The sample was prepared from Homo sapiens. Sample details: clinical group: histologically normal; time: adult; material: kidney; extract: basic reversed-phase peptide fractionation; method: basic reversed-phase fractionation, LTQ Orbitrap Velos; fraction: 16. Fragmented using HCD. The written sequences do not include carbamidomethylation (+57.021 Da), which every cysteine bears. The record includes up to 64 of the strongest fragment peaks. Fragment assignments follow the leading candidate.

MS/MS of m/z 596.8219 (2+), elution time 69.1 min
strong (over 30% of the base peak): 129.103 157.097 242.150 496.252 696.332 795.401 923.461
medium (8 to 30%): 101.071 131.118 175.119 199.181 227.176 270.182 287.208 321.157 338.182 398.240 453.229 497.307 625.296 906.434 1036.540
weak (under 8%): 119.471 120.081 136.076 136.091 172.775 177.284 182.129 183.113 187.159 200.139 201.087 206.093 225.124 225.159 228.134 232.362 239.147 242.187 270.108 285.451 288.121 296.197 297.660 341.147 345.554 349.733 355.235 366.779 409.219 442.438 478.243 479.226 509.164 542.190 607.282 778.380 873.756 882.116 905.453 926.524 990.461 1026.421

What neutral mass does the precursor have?
1191.629 Da = 2 × (m/z − 1.00728).

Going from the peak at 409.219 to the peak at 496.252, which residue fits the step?
The gap is 87.033, which matches serine (S), residue mass 87.032.

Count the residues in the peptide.
It contains 10 residues.

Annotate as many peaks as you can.
101.071 imm. Q, 129.103 a1, 136.076 imm. Y, 157.097 b1, 175.119 y1, 200.139 int(QV-CO), 201.087 int(AE), 228.134 int(QV), 242.150 int(LQ), 242.187 a2, 270.108 int(AES-H2O), 270.182 b2, 288.121 int(AES), 321.157 y2-NH3, 338.182 y2, 398.240 b3, 409.219 y3, 453.229 y8-H2O++, 478.243 y4-H2O, 479.226 y4-NH3, 496.252 y4, 497.307 b4, 607.282 y5-H2O, 625.296 y5, 696.332 y6, 778.380 y7-NH3, 795.401 y7, 905.453 y8-H2O, 906.434 y8-NH3, 923.461 y8, 1036.540 y9

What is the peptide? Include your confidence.
1. [+43.0058]-LLQVAESAYR (very strong)

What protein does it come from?
Electrogenic aspartate/glutamate antiporter SLC25A13, mitochondrial (SLC25A13, Q9UJS0), residues 322 to 331.

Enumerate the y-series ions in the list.
y1, y2, y3, y4, y5, y6, y7, y8 and y9.